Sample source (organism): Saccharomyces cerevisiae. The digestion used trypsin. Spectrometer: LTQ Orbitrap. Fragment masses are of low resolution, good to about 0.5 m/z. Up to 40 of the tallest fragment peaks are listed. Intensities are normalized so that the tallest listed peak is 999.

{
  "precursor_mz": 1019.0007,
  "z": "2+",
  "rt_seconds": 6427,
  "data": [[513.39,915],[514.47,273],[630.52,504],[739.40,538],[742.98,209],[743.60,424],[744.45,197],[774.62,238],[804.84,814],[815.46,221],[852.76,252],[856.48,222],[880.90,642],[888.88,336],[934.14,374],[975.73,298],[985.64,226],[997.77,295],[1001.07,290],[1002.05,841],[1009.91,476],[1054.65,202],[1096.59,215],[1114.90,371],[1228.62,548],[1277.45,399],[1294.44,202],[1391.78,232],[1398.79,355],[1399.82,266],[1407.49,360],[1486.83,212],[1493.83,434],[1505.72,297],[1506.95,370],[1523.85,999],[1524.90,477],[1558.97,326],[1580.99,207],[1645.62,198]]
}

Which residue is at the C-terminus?
It is lysine (K).

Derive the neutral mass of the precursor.
That works out to 2035.987 Da: (m/z − 1.00728) × 2.

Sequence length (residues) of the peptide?
It has 17 residues.

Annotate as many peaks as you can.
630.52: y5; 743.60: y6; 856.48: y7; 985.64: y8; 1114.90: y9; 1228.62: y10; 1398.79: y12; 1558.97: y13; 880.90: y15^2; 1294.44: b11; 1407.49: b12; 1096.59: y9-H2O; 1009.91: precursor-H2O^2; 744.45: y6 iso1; 1399.82: y12 iso1

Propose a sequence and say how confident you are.
YNNSC(cam)GLNEEIIQELLK [high]

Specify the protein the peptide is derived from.
Protein-lysine N-methyltransferase EFM2 (EFM2, P38347), residues 158 to 174.